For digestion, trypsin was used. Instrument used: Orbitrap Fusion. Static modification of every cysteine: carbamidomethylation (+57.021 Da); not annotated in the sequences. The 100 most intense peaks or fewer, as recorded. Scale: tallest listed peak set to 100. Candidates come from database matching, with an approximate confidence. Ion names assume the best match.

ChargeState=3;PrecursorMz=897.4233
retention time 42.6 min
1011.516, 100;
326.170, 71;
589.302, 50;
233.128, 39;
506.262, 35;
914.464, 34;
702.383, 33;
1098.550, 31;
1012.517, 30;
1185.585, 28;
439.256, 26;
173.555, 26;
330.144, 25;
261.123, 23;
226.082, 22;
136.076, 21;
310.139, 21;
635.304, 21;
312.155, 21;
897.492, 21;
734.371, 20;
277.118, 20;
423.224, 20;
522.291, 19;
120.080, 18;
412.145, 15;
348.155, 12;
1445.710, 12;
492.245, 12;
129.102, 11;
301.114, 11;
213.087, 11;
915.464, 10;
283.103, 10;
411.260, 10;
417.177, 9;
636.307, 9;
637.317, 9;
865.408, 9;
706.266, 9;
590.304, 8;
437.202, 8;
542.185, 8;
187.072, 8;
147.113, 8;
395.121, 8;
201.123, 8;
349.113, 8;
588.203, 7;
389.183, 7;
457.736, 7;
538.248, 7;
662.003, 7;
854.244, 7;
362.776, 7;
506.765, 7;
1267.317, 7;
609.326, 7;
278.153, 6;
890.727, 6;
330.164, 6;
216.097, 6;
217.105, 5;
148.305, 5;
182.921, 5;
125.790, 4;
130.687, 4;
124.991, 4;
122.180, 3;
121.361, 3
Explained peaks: y1 147.113, y2 278.153, y4 492.245, y5 589.302, y6 702.383, y8 914.464, y8(2+) 457.736, y9 1011.516, y9(2+) 506.262, y10 1098.550, y11 1185.585, b3 301.114, b6 706.266, y1-H2O 129.102, b2-H2O 226.082, b3-H2O 283.103, b4-H2O 412.145, a2 216.097, internal GE 187.072, internal PD 213.087, internal PY-CO 233.128, internal PY 261.123, internal EF 277.118, internal PPD 310.139, internal PDV 312.155, internal PLD 326.170, internal PYS-H2O 330.144, internal DLT 330.164, internal PYS 348.155, internal PPDL 423.224, internal PLDL 439.256, internal PDLPD 538.248, internal PPDLPD 635.304, internal PDLPDV 637.317, imm F 120.080, imm Y 136.076, y9(2+) iso1 506.765, y5 iso1 590.304, internal PPDLPD iso1 636.307, y8 iso1 915.464, y9 iso1 1012.517
First choice: ENGEFEPLDLTPYSSPPDLPDVMK (confidence 99%)
Modified residues: none
Molecular formula: C120H180N26O42S
Precursor mass error: +0.4 ppm
Matched intensity: 77%
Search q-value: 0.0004
Precursor neutral mass: 2689.248 Da
Stretches of unproven order: E1-G3, E4-E6, P7-Y13, P17-D18, D21-V22